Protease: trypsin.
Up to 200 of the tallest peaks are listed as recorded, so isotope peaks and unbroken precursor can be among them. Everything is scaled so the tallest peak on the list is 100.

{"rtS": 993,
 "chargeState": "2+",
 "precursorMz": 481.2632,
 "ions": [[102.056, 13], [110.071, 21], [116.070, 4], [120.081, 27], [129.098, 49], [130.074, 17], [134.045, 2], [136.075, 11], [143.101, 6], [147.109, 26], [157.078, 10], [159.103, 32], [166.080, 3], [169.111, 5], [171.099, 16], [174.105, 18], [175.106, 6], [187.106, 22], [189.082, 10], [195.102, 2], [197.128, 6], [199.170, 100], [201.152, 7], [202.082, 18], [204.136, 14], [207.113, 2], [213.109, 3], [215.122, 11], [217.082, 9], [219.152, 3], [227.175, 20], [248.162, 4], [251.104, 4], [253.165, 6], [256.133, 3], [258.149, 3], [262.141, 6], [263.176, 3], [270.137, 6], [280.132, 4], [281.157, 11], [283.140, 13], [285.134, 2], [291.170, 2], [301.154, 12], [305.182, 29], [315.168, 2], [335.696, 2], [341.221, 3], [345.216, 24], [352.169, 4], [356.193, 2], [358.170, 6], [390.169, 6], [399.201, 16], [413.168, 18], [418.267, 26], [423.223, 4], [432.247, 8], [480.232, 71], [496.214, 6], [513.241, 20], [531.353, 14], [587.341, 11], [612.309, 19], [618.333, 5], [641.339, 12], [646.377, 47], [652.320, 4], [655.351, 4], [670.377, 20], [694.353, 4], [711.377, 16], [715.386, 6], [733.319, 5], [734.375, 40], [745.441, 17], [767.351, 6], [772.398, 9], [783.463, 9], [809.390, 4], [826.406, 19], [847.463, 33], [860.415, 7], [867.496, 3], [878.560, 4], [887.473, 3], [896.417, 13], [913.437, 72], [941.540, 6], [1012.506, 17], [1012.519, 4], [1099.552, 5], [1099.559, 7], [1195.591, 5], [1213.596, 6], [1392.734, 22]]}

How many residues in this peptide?
The peptide is 9 residues long.

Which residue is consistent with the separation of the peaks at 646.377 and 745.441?
Measured gap 99.064 versus residue mass 99.068: a match to valine (V).

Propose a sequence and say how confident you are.
1) ESVDIITGK (99%)

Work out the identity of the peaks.
| m/z | ion |
|---|---|
| 204.136 | y2 |
| 305.182 | y3 |
| 418.267 | y4 |
| 531.353 | y5 |
| 646.377 | y6 |
| 745.441 | y7 |
| 217.082 | b2 |
| 187.106 | y2-NH3 |
| 413.168 | b4-H2O |
| 102.056 | a1 |
Further peaks fit a co-eluting peptide: LINSVSDVVNHDK, charge 3, m/z 480.59; its peaks: b2 227.175, y2 262.141, b3 341.221, y3 399.201, y4 513.241, y5 612.309, y6 711.377, y7 826.406, y8 913.437, y9 1012.506